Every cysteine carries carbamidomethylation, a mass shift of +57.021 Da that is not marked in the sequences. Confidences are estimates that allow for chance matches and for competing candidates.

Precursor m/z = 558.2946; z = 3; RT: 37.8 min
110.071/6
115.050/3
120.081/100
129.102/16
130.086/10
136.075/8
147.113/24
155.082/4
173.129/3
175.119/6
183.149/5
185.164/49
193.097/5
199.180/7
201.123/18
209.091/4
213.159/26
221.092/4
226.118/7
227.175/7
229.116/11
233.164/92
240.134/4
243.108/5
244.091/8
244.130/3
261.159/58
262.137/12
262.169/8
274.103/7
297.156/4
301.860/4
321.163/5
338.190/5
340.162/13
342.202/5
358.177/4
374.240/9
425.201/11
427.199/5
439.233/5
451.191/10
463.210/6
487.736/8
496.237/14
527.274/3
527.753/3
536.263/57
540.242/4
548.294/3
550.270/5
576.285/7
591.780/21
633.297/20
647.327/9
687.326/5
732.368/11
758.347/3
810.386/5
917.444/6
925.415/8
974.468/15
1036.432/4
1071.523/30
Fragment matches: H immonium = 110.071; int. GG = 115.050; F immonium = 120.081; y1-H2O = 129.102; y1-NH3 = 130.086; Y immonium = 136.075; y1 = 147.113; int. PG = 155.082; int. LV-CO = 185.164; int. LL-CO = 199.180; int. VE-CO = 201.123; int. LV = 213.159; int. LL = 227.175; int. VE = 229.116; a2 = 233.164; int. GGQ = 243.108; y2-H2O = 244.130; b2 = 261.159; y2 = 262.137; int. PGGQ = 340.162; int. LVE = 342.202; y6-NH3²⁺ = 358.177; b3 = 374.240; y3 = 425.201; y9²⁺ = 487.736; y4 = 496.237; y10-NH3²⁺ = 527.753; y10²⁺ = 536.263; int. PGGQVH = 576.285; y11-H2O²⁺ = 591.780; y5 = 633.297; y6 = 732.368; y8 = 917.444; y9 = 974.468; y10 = 1071.523
Peptide call: FLLVEPGGQVHAYDK (0.99)
PTMs: none
Elemental formula: C78H117N19O22
Monoisotopic mass: 1671.8621 Da
Mass error: -0.1 ppm
Intensity explained: 82%
Measured neutral mass: 1671.862 Da

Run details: Digested with trypsin. Spectra were recorded on Q Exactive using HCD fragmentation.